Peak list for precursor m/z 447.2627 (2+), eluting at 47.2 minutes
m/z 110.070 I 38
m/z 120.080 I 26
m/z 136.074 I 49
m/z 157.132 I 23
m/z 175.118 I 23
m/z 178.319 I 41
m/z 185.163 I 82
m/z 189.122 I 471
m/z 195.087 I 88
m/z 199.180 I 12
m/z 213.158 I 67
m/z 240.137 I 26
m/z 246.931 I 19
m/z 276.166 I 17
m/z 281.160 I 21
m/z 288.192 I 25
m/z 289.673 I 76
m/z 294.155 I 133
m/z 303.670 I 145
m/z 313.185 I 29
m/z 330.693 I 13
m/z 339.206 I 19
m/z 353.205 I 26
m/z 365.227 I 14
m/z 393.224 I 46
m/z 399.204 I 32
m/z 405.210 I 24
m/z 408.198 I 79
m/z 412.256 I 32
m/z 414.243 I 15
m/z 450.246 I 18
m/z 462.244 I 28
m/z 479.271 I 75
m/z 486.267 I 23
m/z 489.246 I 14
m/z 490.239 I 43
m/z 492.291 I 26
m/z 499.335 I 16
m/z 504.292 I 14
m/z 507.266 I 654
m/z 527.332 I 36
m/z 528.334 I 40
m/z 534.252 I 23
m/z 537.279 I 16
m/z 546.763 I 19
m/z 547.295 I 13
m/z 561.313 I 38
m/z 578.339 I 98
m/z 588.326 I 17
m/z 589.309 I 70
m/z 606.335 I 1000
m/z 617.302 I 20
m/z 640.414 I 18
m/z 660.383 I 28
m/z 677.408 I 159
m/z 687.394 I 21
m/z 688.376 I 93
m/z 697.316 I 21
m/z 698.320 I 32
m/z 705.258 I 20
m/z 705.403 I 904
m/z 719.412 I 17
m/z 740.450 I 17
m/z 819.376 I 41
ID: GHVNVVVIG
Certainty: confident, 99%
Calculated monoisotopic mass: 892.5131 Da | Precursor mass error: -2.5 ppm | Explained intensity: 81% | Cleavages seen: 6 of 8 | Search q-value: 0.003 | Specificity: one end was not made by the enzyme | Stretches of unproven order: G1-H2, I8-G9
Assigned peaks: 110.07: imm(H), 185.16: internal VI-CO, 189.12: y2, 195.09: b2, 213.16: internal VI, 288.19: y3, 294.16: b3, 303.67: b6++, 313.19: internal VNV, 353.21: b7++, 408.20: b4, 412.26: internal VNVV, 450.25: internal HVNV, 479.27: a5, 490.24: b5-NH3, 507.27: b5, 578.34: a6, 588.33: b6-H2O, 589.31: b6-NH3, 606.34: b6, 677.41: a7, 687.39: b7-H2O, 688.38: b7-NH3, 705.40: b7

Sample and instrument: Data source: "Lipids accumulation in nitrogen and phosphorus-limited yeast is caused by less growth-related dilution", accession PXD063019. The study's record names Yarrowia lipolytica and Rhodotorula toruloides. Conditions of this sample: strain: IFO0880; material: cells; method: label-free data-dependent acquisition, Orbitrap Fusion Lumos. Cleaved with trypsin. Fragmentation technique: HCD.